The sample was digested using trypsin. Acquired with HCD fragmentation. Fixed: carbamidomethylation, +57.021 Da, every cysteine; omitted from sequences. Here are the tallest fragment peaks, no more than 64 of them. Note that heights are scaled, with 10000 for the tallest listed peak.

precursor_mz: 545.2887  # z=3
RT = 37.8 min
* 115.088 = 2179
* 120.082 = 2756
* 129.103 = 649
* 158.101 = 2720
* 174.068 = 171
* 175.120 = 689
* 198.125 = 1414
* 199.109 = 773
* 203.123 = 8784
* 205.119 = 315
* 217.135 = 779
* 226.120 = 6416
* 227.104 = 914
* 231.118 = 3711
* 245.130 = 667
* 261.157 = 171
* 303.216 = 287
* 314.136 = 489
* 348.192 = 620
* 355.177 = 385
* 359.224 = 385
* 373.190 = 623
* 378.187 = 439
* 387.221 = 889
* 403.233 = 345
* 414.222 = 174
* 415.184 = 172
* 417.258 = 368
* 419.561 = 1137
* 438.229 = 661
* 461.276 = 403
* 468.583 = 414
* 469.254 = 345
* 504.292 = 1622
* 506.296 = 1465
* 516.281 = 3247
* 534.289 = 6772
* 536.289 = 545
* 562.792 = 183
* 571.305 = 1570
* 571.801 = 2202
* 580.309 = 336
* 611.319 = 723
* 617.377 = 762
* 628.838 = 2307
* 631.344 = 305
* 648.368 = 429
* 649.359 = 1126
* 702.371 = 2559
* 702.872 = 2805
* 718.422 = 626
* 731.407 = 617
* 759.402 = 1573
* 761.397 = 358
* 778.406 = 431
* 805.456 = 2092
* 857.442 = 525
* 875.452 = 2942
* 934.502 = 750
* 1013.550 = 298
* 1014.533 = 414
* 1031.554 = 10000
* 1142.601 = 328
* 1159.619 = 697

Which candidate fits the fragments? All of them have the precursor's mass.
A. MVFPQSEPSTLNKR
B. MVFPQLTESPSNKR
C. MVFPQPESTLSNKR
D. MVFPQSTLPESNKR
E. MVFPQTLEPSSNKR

Best fit: C
For the b and y ions, the match counts are 12 for A, 12 for B, 17 for C, 12 for D and 12 for E.

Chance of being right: 99%
Interpreted peaks: 120.08 = imm. F; 175.12 = y1; 198.13 = int. PQ-CO; 199.11 = int. PE-CO; 203.12 = a2; 217.14 = int. FP-CO; 226.12 = int. PQ; 227.10 = int. PE; 231.12 = b2; 245.13 = int. FP; 303.22 = y2; 314.14 = int. PES; 373.19 = int. FPQ; 378.19 = b3; 403.23 = y7 2+; 415.18 = int. PEST; 417.26 = y3; 419.56 = y11 3+; 468.58 = y12 3+; 504.29 = y4; 516.28 = y9 2+; 571.31 = y10-H2O 2+; 571.80 = y10-NH3 2+; 580.31 = y10 2+; 617.38 = y5; 628.84 = y11 2+; 702.37 = y12 2+; 702.87 = y12 2+ M+1; 718.42 = y6; 805.46 = y7; 934.50 = y8; 1013.55 = y9-H2O; 1014.53 = y9-NH3; 1031.55 = y9; 1159.62 = y10